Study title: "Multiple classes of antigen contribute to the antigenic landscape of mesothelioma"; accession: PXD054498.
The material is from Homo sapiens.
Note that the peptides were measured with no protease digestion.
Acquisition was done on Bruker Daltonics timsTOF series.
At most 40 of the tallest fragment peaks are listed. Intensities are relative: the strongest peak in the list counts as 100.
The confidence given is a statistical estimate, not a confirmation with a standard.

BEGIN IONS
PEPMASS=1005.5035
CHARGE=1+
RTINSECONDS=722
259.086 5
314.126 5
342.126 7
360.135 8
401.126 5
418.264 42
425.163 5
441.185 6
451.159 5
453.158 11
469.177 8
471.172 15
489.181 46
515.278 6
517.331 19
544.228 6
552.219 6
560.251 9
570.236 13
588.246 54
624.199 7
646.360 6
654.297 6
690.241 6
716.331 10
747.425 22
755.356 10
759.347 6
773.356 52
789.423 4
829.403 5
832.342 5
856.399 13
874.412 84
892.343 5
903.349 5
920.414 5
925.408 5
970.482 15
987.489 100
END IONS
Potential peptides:
* EETEVKGTL (0.99)
PTMs: none
Formula: C42H72N10O18
Bond coverage: 7 of 8
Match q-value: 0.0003
Protein match: Pre-B-cell leukemia transcription factor-interacting protein 1 (PBXIP1, Q96AQ6)
Organism: Homo sapiens
Neutral mass: 1004.496 Da
Ions assigned: 418.264 = y4+, 517.331 = y5+, 646.360 = y6+, 747.425 = y7+, 259.086 = b2+, 360.135 = b3+, 489.181 = b4+, 588.246 = b5+, 716.331 = b6+, 773.356 = b7+, 874.412 = b8+, 471.172 = b4-H2O+, 570.236 = b5-H2O+, 755.356 = b7-H2O+, 856.399 = b8-H2O+, 560.251 = a5+, 987.489 = precursor-H2O+